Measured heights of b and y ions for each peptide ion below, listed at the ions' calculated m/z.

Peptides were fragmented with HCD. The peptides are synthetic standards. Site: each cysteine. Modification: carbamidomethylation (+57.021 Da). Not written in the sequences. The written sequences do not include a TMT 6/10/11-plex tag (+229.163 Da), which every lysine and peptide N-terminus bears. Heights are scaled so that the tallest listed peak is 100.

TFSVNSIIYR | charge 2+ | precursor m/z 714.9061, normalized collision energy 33
	175.12:100.00 "y1"
	331.22:66.65 "b1"
	478.29:16.66 "b2"
	565.32:16.66 "b3"
	664.39:16.66 "b4"
	865.46:33.33 "b6"
	951.53:16.66 "y8"
	978.55:33.33 "b7"
	1091.63:16.66 "b8"
	1098.59:33.33 "y9"

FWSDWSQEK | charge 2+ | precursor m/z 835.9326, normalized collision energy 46
	376.28:49.00 "y1"
	377.24:100.00 "b1"
	505.32:20.00 "y2"
	563.32:26.00 "b2"
	633.38:12.00 "y3"
	650.35:12.00 "b3"
	720.41:9.00 "y4"
	765.38:77.98 "b4"
	906.49:6.00 "y5"
	951.46:6.00 "b5"
	1038.49:6.00 "b6"

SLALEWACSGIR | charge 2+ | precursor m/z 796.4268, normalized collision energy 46
	175.12:79.00 "y1"
	288.20:9.00 "y2"
	317.20:93.02 "b1"
	345.22:12.00 "y3"
	430.29:60.99 "b2"
	432.26:15.00 "y4"
	501.32:100.00 "b3"
	592.29:8.00 "y5"
	614.41:52.98 "b4"
	663.32:11.00 "y6"
	743.45:89.99 "b5"
	849.40:25.00 "y7"
	929.53:10.00 "b6"
	978.45:7.00 "y8"
	1000.57:6.00 "b7"
	1091.53:7.00 "y9"
	1162.57:5.00 "y10"
	1275.65:6.00 "y11"
	1417.73:3.00 "b11"

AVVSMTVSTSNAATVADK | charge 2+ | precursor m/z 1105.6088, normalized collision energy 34
	301.21:6.94 "b1"
	376.28:18.76 "y1"
	400.28:9.94 "b2"
	491.30:3.94 "y2"
	499.34:11.44 "b3"
	562.34:9.19 "y3"
	586.38:7.13 "b4"
	661.41:3.19 "y4"
	717.42:5.82 "b5"
	762.46:3.94 "y5"
	818.46:7.13 "b6"
	833.49:3.56 "y6"
	904.53:2.44 "y7"
	917.53:4.88 "b7"
	1004.56:3.94 "b8"
	1018.57:2.81 "y8"
	1105.61:100.00 "y9"
	1206.65:3.38 "y10"
	1293.68:6.94 "y11"
	1377.72:2.81 "b12"
	1392.75:2.81 "y12"
	1493.80:3.38 "y13"
	1834.94:1.50 "b17"

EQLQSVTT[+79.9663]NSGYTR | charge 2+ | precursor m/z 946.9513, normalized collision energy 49
	175.12:52.98 "y1"
	276.17:8.00 "y2"
	359.21:100.00 "b1"
	439.23:6.00 "y3"
	487.27:89.99 "b2"
	496.25:8.00 "y4"
	583.28:6.00 "y5"
	600.36:35.01 "b3"
	697.33:6.00 "y6"
	728.41:33.01 "b4"
	815.45:18.01 "b5"
	914.51:3.00 "b6"

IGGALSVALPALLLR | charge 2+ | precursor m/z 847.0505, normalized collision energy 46
	175.12:100.00 "y1"
	288.20:16.00 "y2"
	343.25:37.01 "b1"
	400.28:26.00 "b2"
	401.29:13.00 "y3"
	457.30:46.00 "b3"
	514.37:8.00 "y4"
	528.33:68.99 "b4"
	585.41:4.00 "y5"
	641.42:48.00 "b5"
	682.46:31.01 "y6"
	728.45:87.01 "b6"
	795.55:9.00 "y7"
	827.52:41.99 "b7"
	866.58:11.00 "y8"
	898.56:70.02 "b8"
	965.65:7.00 "y9"
	1011.64:20.00 "b9"
	1052.68:10.00 "y10"
	1165.77:6.00 "y11"
	1179.73:2.00 "b11"
	1236.80:3.00 "y12"
	1293.83:5.00 "y13"
	1350.85:17.00 "y14"

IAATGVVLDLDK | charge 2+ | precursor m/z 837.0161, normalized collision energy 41
	343.25:66.02 "b1"
	376.28:100.00 "y1"
	414.29:64.01 "b2"
	485.33:42.99 "b3"
	491.30:18.01 "y2"
	586.38:22.00 "b4"
	604.39:41.99 "y3"
	643.40:49.00 "b5"
	719.41:18.99 "y4"
	742.47:40.99 "b6"
	832.50:16.00 "y5"
	841.53:21.00 "b7"
	931.57:12.00 "y6"
	954.62:6.00 "b8"
	1030.63:2.00 "y7"
	1069.65:15.00 "b9"
	1087.66:7.00 "y8"
	1182.73:2.00 "b10"
	1188.70:5.00 "y9"
	1259.74:4.00 "y10"
	1297.76:4.00 "b11"
	1330.78:6.00 "y11"

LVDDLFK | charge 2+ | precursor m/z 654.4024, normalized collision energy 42
	343.25:100.00 "b1"
	376.28:72.02 "y1"
	442.32:31.01 "b2"
	523.34:40.99 "y2"
	557.35:48.00 "b3"
	636.43:47.00 "y3"
	672.38:99.02 "b4"
	751.46:26.00 "y4"
	785.46:22.00 "b5"
	866.48:17.00 "y5"
	932.53:10.00 "b6"
	965.55:16.00 "y6"

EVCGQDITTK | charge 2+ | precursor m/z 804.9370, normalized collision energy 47
	359.21:100.00 "b1"
	376.28:23.00 "y1"
	458.28:23.00 "b2"
	477.32:12.00 "y2"
	578.37:11.00 "y3"
	618.31:10.00 "b3"
	675.33:5.00 "b4"
	691.46:5.00 "y4"
	803.39:4.00 "b5"
	806.48:2.00 "y5"
	918.42:22.00 "b6"
	991.56:1.00 "y7"
	1031.50:1.00 "b7"

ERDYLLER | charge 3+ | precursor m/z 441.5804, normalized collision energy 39
	175.12:100.00 "y1"
	209.13:2.00 "y3 2+"
	258.16:20.00 "b2 2+"
	304.16:23.00 "y2"
	315.67:77.00 "b3 2+"
	359.21:11.00 "b1"
	397.21:25.00 "b4 2+"
	417.25:68.02 "y3"
	453.75:37.99 "b5 2+"
	482.76:10.00 "y7 2+"
	510.29:21.00 "b6 2+"
	515.31:1.00 "b2"
	530.33:28.00 "y4"
	574.81:17.00 "b7 2+"
	630.34:1.00 "b3"
	693.39:18.01 "y5"
	793.40:2.00 "b4"
	808.42:6.00 "y6"
	906.49:4.00 "b5"

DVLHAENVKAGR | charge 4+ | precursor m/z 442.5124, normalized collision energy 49
	175.12:10.00 "y1"
	232.14:3.00 "y2"
	303.18:5.00 "y3"
	345.20:100.00 "b1"
	347.71:4.00 "b4 2+"
	380.26:1.00 "y5 2+"
	437.28:2.00 "y6 2+"
	444.27:49.00 "b2"
	501.80:1.00 "y7 2+"
	537.32:3.00 "y8 2+"
	557.35:24.00 "b3"

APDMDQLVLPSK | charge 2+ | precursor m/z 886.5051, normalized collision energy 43
	301.21:68.02 "b1"
	376.28:35.01 "y1"
	398.26:2.00 "b2"
	463.31:13.00 "y2"
	513.29:47.00 "b3"
	560.36:100.00 "y3"
	644.33:8.00 "b4"
	673.44:29.00 "y4"
	759.35:38.99 "b5"
	772.51:7.00 "y5"
	885.60:2.00 "y6"
	887.41:32.01 "b6"
	1000.50:23.00 "b7"
	1013.66:1.00 "y7"
	1099.57:11.00 "b8"
	1212.65:3.00 "b9"

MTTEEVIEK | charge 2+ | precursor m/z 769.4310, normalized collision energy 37
	361.21:52.98 "b1"
	376.28:62.01 "y1"
	462.26:32.01 "b2"
	505.32:54.00 "y2"
	563.31:18.01 "b3"
	618.40:45.00 "y3"
	692.35:40.99 "b4"
	717.47:25.00 "y4"
	821.39:100.00 "b5"
	846.51:21.00 "y5"
	920.46:64.99 "b6"
	975.56:12.00 "y6"
	1033.54:33.01 "b7"
	1076.60:17.00 "y7"
	1162.59:23.00 "b8"
	1177.65:25.00 "y8"

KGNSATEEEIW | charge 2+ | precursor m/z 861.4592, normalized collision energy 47
	205.10:54.45 "y1"
	318.18:6.67 "y2"
	458.78:100.00 "b5 2+"
	509.31:68.91 "b6 2+"
	573.83:52.22 "b7 2+"
	587.43:26.67 "b1"
	638.35:11.11 "b8 2+"
	644.45:5.55 "b2"
	702.87:1.11 "b9 2+"
	758.49:17.78 "b3"
	845.52:13.33 "b4"
	916.56:11.11 "b5"
	1017.61:7.78 "b6"
	1146.65:7.78 "b7"
	1275.69:2.22 "b8"